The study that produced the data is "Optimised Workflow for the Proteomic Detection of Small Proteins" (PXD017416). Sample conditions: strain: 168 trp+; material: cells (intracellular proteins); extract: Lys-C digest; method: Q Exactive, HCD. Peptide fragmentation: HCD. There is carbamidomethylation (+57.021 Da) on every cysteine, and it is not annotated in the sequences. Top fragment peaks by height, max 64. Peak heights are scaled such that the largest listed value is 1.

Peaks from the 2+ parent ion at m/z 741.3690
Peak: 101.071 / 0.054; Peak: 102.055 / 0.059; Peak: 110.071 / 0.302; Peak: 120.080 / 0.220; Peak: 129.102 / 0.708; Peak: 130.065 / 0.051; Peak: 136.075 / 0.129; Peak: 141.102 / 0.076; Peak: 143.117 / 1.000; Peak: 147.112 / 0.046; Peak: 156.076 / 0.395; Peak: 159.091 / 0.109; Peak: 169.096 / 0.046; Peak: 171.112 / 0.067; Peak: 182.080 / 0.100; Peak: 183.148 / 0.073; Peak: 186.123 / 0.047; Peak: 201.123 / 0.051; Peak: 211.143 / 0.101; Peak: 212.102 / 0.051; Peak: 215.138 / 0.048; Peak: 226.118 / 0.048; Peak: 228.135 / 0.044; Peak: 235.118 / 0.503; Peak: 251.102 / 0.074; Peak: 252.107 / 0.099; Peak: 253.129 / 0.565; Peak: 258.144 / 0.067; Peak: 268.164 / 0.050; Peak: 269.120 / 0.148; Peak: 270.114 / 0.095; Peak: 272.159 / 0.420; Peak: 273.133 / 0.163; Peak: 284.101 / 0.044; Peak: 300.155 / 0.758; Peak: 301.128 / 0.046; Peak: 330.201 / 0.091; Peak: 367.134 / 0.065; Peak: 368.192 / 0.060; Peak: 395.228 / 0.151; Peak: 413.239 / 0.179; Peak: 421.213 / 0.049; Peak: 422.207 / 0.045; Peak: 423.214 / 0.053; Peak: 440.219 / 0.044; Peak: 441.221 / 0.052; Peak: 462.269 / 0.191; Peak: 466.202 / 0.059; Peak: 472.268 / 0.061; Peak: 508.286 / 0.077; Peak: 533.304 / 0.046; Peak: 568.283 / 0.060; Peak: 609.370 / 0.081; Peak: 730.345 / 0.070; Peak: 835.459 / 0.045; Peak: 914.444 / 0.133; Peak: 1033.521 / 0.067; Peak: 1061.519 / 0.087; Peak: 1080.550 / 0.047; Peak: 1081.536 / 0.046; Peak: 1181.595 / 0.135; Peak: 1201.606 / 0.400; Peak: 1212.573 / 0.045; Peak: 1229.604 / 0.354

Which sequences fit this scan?
NWTQIRDFPAPH, probability 98%

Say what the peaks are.
y2+ at 253.13, y2-H2O+ at 235.12, a10+ at 1201.61, y1+ at 156.08, b10+ at 1229.60, imm H at 110.07, imm F at 120.08, a2+ at 273.13, y10+ at 1181.60, b7+ at 914.44, imm W at 159.09, b8+ at 1061.52, a8+ at 1033.52, y5+ at 568.28, imm Q at 101.07, y4+ at 421.21, y9+ at 1080.55, b2+ at 301.13, b10-NH3+ at 1212.57, b2-NH3+ at 284.10

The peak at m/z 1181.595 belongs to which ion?
m/z 1181.595, ion y10+, the last 10 residues (TQIRDFPAPH), charge 1+.